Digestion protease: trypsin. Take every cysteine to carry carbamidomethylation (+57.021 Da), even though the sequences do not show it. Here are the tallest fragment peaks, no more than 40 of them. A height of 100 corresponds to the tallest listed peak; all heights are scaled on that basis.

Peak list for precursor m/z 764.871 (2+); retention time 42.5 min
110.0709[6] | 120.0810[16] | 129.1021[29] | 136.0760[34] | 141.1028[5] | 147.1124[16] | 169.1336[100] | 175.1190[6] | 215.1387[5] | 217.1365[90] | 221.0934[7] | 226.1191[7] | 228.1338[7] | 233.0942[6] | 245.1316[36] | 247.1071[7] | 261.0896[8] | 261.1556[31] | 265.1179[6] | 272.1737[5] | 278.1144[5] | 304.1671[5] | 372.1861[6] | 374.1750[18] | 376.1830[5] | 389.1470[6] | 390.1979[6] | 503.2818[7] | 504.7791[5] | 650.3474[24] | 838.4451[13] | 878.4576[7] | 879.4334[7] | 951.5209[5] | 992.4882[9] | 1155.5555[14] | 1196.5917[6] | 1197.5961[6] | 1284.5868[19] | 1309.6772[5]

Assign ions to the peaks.
147.1124 is y(1) +K; 261.1556 is y(2) +N; 390.1979 is y(3) +E; 503.2818 is y(4) +L; 650.3474 is y(5) +F; 878.4576 is y(7) +LD; 992.4882 is y(8) +N; 1155.5555 is y(9) +Y; 245.1316 is b(2) +LM; 374.1750 is b(3) +E; 129.1021 is y(1)-H2O; 372.1861 is y(3)-H2O; 217.1365 is a(2); 228.1338 is int NL; 233.0942 is int ME-CO; 261.0896 is int ME; 278.1144 is int YN; 376.1830 is int LDF; 120.0810 is immonium F; 136.0760 is immonium Y

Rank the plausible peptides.
LMEYNLDFLENK - almost certain, 99%

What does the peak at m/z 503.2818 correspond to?
m/z 503.2818 is y(4): the last 4 residues (LENK), charge 1+.

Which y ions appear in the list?
y1, y2, y3, y4, y5, y7, y8 and y9.

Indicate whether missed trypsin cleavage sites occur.
No missed sites.